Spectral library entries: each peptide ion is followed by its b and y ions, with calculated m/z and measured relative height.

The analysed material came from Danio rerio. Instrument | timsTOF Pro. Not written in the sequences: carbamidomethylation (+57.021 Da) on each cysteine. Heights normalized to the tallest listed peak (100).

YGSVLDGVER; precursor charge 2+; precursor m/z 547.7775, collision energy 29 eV
221.092	10	b2
304.162	17	y2
308.124	22	b3
403.230	4	y3
407.193	13	b4
460.251	92	y4
520.277	9	b5
575.278	61	y5
635.304	34	b6
688.362	100	y6
692.325	12	b7
787.431	32	y7
874.463	30	y8
931.484	29	y9

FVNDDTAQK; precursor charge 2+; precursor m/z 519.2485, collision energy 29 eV
247.144	18	b2
275.171	26	y2
346.208	29	y3
361.187	16	b3
447.256	11	y4
562.283	6	y5
591.241	16	b5
677.310	11	y6
791.353	100	y7
890.421	11	y8
891.384	6	b8

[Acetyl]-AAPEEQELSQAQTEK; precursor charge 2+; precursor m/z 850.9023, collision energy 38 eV
377.203	100	y3
411.187	35	b4
505.262	41	y4
540.230	43	b5
576.299	32	y5
668.289	17	b6
704.357	29	y6
791.389	38	y7
797.331	19	b7
904.473	16	y8
910.415	14	b8
997.447	20	b9
1033.516	8	y9
1161.575	7	y10
1196.543	18	b11
1290.617	8	y11
1419.660	20	y12

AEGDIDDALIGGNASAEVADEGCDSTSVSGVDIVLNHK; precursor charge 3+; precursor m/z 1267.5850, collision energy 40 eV
373.135	100	b4
398.215	63	y3
486.219	53	b5
541.304	62	y10++
601.246	56	b6
610.367	66	y5
716.273	44	b7
723.451	15	y6
787.310	13	b8
838.478	26	y7
865.923	29	y16++
894.433	35	y17++
900.395	15	b9
958.955	96	y18++
1013.479	93	b10
1051.987	65	y20++
1070.500	65	b11
1101.521	79	y21++
1337.617	62	y26++
1394.638	35	y28++
1451.180	71	y29++
1658.268	37	y33++

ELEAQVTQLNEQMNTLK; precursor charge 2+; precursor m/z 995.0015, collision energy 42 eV
361.245	17	y3
372.177	61	b3
571.272	47	b5
606.328	14	y5
670.341	33	b6
734.387	36	y6
771.388	39	b7
863.429	100	y7
899.447	33	b8
977.472	39	y8
1319.662	33	y11

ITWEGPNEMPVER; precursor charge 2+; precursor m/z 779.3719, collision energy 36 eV
304.162	23	y2
401.218	29	b3
403.230	27	y3
500.283	22	y4
530.261	43	b4
587.282	56	b5
631.323	100	y5
760.366	38	y6
798.378	15	b7
874.409	39	y7
927.421	6	b8
971.461	26	y8
1028.483	62	y9
1058.461	16	b9
1157.526	13	y10
1343.605	20	y11

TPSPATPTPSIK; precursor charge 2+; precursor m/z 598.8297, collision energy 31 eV
286.140	20	b3
383.193	67	b4
444.282	92	y4
454.230	30	b5
642.382	67	y6
743.430	100	y7
814.467	93	y8
911.520	62	y9
937.463	40	b10
998.552	92	y10

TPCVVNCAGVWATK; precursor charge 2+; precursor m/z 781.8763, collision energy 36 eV
248.160	61	y2
319.198	100	y3
359.138	64	b3
458.207	76	b4
505.277	86	y4
557.275	85	b5
604.345	61	y5
661.367	56	y6
671.318	43	b6
732.404	26	y7
831.349	34	b7
892.435	56	y8
902.386	14	b8
959.407	32	b9
1006.477	30	y9
1058.476	45	b10
1105.546	88	y10
1204.614	52	y11
1244.555	15	b11
1315.592	31	b12
1364.645	59	y12

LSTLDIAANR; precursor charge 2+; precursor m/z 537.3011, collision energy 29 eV
289.162	13	y2
302.171	38	b3
360.199	56	y3
415.255	7	b4
431.236	100	y4
530.282	42	b5
544.320	58	y5
659.347	73	y6
714.403	53	b7
772.431	69	y7
785.440	32	b8
873.479	25	y8
960.511	20	y9

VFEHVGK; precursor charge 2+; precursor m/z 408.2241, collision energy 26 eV
247.144	38	b2
303.203	53	y3
376.187	15	b3
440.262	51	y4
513.246	32	b4
569.304	87	y5
612.314	24	b5
716.373	100	y6

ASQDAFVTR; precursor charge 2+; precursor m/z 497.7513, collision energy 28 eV
276.167	84	y2
375.235	73	y3
402.162	27	b4
473.199	14	b5
522.303	60	y4
593.341	97	y5
708.367	100	y6
820.384	12	b8
836.426	48	y7
923.458	38	y8

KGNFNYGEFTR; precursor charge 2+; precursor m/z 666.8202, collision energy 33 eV
423.235	26	y3
561.278	57	b5
609.299	26	y5
724.341	51	b6
772.362	77	y6
886.405	29	y7
910.405	100	b8
1033.474	29	y8
1147.517	26	y9

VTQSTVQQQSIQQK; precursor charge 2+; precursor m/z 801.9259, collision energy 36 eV
275.171	73	y2
329.182	66	b3
403.230	90	y3
416.214	47	b4
516.314	63	y4
517.262	19	b5
603.346	91	y5
616.330	13	b6
731.405	100	y6
744.389	31	b7
859.463	37	y7
872.447	50	b8
987.522	31	y8
1000.506	31	b9
1086.590	20	y9
1087.538	13	b10
1187.638	13	y10

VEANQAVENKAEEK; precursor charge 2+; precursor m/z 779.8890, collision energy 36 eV
229.118	45	b2
276.155	88	y2
300.155	66	b3
405.198	11	y3
414.198	62	b4
476.235	63	y4
542.257	16	b5
604.330	13	y5
613.294	60	b6
712.362	23	b7
718.373	100	y6
847.416	52	y7
946.484	16	y8
955.448	15	b9
1017.521	28	y9
1083.543	13	b10
1145.580	11	y10
1259.623	56	y11